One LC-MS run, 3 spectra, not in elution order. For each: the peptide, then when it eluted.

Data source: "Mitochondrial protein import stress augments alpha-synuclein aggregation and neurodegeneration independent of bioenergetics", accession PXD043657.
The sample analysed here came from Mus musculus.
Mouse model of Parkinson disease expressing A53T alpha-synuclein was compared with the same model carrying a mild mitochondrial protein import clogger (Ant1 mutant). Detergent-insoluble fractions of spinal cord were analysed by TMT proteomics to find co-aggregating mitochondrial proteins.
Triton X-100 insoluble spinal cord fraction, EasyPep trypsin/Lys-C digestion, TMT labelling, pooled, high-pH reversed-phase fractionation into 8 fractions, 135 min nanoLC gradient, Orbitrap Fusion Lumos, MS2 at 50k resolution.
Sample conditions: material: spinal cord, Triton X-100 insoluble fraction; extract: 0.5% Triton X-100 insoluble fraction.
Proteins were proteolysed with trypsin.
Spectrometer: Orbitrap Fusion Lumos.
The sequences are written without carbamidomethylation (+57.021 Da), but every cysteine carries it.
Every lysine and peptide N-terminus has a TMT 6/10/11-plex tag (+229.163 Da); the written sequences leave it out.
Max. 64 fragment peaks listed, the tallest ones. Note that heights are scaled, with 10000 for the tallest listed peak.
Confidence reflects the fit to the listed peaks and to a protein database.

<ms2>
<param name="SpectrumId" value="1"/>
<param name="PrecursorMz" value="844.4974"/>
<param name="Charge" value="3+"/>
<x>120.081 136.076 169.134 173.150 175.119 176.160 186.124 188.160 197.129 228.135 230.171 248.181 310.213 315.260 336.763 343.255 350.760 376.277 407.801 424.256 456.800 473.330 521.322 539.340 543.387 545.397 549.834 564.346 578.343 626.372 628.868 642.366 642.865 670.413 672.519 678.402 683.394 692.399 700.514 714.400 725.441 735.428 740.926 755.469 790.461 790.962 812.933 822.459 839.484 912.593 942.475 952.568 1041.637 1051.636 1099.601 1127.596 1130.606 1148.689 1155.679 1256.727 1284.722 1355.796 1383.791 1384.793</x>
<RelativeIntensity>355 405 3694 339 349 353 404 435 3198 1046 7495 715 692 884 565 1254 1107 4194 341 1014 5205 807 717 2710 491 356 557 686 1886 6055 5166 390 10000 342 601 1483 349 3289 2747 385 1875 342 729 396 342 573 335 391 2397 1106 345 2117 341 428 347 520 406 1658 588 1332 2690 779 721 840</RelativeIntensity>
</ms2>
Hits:
1. LKPDEGGEVPVLNVSYK (0.99)
What each peak is: 376.277 [y1], 539.340 [y2], 626.372 [y3], 725.441 [y4], 839.484 [y5], 952.568 [y6], 1051.636 [y7], 1148.689 [y8], 343.255 [b1], 700.514 [b2], 350.760 [b2++], 912.593 [b4], 456.800 [b4++], 1041.637 [b5], 521.322 [b5++], 549.834 [b6++], 1155.679 [b7], 578.343 [b7++], 1284.722 [b8], 642.865 [b8++], 1383.791 [b9], 692.399 [b9++], 740.926 [b10++], 790.461 [b11++], 822.459 [y5-NH3], 683.394 [b9-H2O++], 315.260 [a1], 672.519 [a2], 1256.727 [a8], 1355.796 [a9], 169.134 [int(VP-CO)], 197.129 [int(VP)], 228.135 [int(LN)], 310.213 [int(PVL)], 424.256 [int(PVLN)], 136.076 [imm. Y], 230.171 [whole tag], 790.962 [b11++ 13C], 1384.793 [b9 13C]
Recorded at 100.5 min

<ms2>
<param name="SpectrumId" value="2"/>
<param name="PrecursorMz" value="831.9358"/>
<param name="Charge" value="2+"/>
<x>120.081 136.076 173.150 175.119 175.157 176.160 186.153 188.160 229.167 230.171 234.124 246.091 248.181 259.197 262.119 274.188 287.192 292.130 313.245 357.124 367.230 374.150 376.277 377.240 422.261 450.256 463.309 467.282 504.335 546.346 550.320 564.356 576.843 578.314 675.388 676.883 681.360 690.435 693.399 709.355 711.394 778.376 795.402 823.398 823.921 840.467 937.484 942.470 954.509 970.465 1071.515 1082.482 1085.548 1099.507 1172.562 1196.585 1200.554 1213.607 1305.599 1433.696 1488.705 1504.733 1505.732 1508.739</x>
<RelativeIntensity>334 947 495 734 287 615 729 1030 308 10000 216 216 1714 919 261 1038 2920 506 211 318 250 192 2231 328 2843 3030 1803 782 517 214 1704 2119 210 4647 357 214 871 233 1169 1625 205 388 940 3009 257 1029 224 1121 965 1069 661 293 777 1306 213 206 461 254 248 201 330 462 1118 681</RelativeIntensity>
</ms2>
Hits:
1. GYQMNFETSK (0.99)
What each peak is: 376.277 [y1], 463.309 [y2], 564.356 [y3], 693.399 [y4], 840.467 [y5], 954.509 [y6], 1085.548 [y7], 1213.607 [y8], 287.192 [b1], 450.256 [b2], 578.314 [b3], 709.355 [b4], 823.398 [b5], 970.465 [b6], 1099.507 [b7], 1200.554 [b8], 546.346 [y3-H2O], 675.388 [y4-H2O], 937.484 [y6-NH3], 1196.585 [y8-NH3], 1082.482 [b7-NH3], 259.197 [a1], 422.261 [a2], 550.320 [a3], 681.360 [a4], 795.402 [a5], 942.470 [a6], 1071.515 [a7], 1172.562 [a8], 234.124 [int(NF-CO)], 246.091 [int(MN)], 262.119 [int(NF)], 292.130 [int(YQ)], 374.150 [int(QMN)], 120.081 [imm. F], 136.076 [imm. Y], 230.171 [whole tag]
Recorded at 81.2 min

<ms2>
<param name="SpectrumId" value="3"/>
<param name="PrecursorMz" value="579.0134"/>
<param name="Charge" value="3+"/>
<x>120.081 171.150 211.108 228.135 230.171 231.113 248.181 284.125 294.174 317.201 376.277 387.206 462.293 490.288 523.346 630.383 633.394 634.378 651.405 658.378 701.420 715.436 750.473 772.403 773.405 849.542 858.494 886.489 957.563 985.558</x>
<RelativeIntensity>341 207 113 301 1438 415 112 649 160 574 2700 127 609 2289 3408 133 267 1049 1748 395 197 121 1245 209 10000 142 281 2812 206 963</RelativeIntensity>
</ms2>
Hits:
1. PYPADIVVQFK (0.99)
What each peak is: 376.277 [y1], 523.346 [y2], 651.405 [y3], 750.473 [y4], 849.542 [y5], 490.288 [b2], 658.378 [b4], 773.405 [b5], 886.489 [b6], 985.558 [b7], 633.394 [y3-H2O], 634.378 [y3-NH3], 462.293 [a2], 630.383 [a4], 858.494 [a6], 957.563 [a7], 228.135 [int(VQ)], 284.125 [int(PAD)], 120.081 [imm. F], 230.171 [whole tag]
Recorded at 106.5 min